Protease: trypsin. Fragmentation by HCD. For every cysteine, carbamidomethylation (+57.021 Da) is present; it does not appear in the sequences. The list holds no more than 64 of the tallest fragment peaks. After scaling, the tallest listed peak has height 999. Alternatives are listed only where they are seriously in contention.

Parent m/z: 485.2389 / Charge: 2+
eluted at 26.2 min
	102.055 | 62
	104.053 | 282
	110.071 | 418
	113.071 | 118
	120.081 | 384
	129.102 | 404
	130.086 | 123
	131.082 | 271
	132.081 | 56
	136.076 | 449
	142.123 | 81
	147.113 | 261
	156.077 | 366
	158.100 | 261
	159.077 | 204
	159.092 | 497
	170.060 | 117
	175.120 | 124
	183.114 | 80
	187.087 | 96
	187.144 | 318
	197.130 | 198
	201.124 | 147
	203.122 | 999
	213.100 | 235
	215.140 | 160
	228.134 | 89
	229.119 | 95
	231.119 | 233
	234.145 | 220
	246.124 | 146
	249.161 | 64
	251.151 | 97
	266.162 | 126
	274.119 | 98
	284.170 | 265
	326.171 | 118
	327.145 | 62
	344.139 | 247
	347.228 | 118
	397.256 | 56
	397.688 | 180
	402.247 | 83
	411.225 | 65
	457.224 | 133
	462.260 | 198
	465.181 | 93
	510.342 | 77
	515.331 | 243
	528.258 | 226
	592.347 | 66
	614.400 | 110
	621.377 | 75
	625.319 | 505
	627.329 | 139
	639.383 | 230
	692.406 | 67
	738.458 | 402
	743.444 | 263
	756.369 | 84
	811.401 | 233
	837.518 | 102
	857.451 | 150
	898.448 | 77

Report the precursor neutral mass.
Applying (m/z − 1.00728) × 2 yields 968.463 Da.

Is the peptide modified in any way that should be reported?
Negative.

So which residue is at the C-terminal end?
K = lysine.

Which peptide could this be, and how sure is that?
{"ASWYDLSK": "99%"}

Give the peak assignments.
y5 = 625.319; immonium W = 159.092; immonium Y = 136.076; y1-18 = 129.102; a2 = 131.082; y1 = 147.113; y6 = 811.401; y2 = 234.145; b2 = 159.077; y4 = 462.260; y6-17(2+) = 397.688; y1-17 = 130.086; y3 = 347.228; int(WYD) = 465.181; b3-18 = 327.145

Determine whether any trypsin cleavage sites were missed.
There are none.